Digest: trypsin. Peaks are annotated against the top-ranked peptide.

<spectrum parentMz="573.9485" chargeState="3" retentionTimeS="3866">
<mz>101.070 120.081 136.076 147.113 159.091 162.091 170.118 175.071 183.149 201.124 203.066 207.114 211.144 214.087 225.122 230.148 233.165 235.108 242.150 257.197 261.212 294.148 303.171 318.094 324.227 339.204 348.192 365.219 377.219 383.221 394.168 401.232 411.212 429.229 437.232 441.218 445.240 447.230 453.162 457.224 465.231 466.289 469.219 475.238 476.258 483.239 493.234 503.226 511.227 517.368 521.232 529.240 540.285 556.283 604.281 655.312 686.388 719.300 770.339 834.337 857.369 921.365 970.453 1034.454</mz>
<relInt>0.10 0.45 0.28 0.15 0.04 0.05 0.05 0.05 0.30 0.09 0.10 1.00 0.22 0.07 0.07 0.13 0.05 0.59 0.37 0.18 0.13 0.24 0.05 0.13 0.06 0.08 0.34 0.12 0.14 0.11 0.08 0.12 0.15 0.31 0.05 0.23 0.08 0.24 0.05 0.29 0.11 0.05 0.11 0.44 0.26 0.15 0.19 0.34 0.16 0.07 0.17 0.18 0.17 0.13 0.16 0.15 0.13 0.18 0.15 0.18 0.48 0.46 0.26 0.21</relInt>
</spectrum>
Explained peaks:
y1 +K	147.113
y2 +M[Oxidation]	294.148
y3 +F	441.218
y4 +Y	604.281
y5 +D	719.300
y6 +D	834.337
y7 +S	921.365
y8 +L	1034.454
b2 +SF	235.108
b3 +L	348.192
b4 +Q	476.258
b6 +PL	686.388
y3-64	377.219
y4-64	540.285
y5-64	655.312
y6-64	770.339
y7-64	857.369
y8-64	970.453
b5-17	556.283
a2	207.114
internal-SD-28	175.071
internal-PL-28	183.149
internal-LS	201.124
internal-SD	203.066
internal-PL	211.144
internal-LQ	242.150
internal-SDD	318.094
internal-PLL	324.227
internal-LQP	339.204
immonium Q	101.070
immonium F	120.081
immonium Y	136.076
Putative IDs: {"SFLQPLLSDDYFM[Oxidation]K": 0.99}
Elemental formula: C80H118N16O24S
Theoretical neutral mass: 1718.8226 Da
Error: +0.6 ppm
Cleavages seen: 11 of 13
Observed mass: 1718.824 Da